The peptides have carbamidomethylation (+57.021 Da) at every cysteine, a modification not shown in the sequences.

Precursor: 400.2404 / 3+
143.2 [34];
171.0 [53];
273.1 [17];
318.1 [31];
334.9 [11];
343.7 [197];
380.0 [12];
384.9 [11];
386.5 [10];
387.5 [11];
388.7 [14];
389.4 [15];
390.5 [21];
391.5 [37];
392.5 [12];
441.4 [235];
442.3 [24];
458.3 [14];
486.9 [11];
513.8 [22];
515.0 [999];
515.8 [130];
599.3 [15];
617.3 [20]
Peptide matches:
1. GLNRIQTQIR, 70%
Observed mass: 1197.699 Da
Fragment annotation: 143.2 (a2) | 171.0 (b2) | 343.7 (y8^3) | 441.4 (b4) | 442.3 (b4 13C) | 515.0 (y8^2)

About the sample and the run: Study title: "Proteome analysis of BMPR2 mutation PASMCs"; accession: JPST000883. Derived from Mus musculus. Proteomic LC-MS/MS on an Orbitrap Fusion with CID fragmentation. Proteins were cut into peptides with trypsin. The experiment used Orbitrap Fusion ETD as its mass spectrometer. Fragment masses are of low resolution, good to about 0.5 m/z.